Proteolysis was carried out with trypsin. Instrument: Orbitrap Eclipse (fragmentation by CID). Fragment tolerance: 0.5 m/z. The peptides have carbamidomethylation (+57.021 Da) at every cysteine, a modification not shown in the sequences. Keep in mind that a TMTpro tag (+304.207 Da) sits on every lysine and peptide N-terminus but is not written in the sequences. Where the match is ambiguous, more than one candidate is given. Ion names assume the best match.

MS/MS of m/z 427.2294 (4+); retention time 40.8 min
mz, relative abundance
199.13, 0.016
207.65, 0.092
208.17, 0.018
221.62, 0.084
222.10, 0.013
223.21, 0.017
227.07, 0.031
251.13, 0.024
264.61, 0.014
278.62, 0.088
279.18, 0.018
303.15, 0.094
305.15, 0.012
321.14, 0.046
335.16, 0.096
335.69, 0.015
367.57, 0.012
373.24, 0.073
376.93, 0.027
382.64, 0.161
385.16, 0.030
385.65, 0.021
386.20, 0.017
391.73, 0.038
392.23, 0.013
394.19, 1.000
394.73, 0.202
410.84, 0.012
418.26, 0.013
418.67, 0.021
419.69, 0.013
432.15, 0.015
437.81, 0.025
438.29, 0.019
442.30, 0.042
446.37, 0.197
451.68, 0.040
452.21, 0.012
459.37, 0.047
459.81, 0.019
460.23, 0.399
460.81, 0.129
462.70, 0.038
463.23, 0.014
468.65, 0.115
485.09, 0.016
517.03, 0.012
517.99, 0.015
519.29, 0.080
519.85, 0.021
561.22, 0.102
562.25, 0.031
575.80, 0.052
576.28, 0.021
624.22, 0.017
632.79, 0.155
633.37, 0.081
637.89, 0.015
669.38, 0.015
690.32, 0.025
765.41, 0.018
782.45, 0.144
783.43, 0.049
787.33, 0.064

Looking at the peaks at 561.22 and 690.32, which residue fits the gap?
The spacing of 129.10 matches glutamate (E), whose residue mass is 129.04.

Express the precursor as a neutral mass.
1704.888 Da, calculated as (m/z − 1.00728) × 4.

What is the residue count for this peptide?
11 amino acid residues.

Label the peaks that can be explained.
b1 2+ 221.62, b2 2+ 278.62, y2 303.15, b3 2+ 335.16, b7 3+ or b4-H2O 2+ 382.64, y6-H2O 2+ 385.16, b4 2+ 391.73, y6 2+ 394.19, b1 442.30, b5 2+ 460.23, y7 2+ 462.70, b9 3+ 468.65, y8 2+ 519.29, y4 561.22, y4 isotope 562.25, y9 2+ 575.80, y10 2+ 632.79, y5 690.32, b4 782.45, b4 isotope 783.43, y6 787.33

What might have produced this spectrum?
HNLLHPEEEQR (prob. 0.99)

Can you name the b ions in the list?
b1, b2, b3, b4, b5 and b9.

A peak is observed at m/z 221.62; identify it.
m/z: 221.62 | Ion: b1 2+ | Description: the first residue (H), charge 2+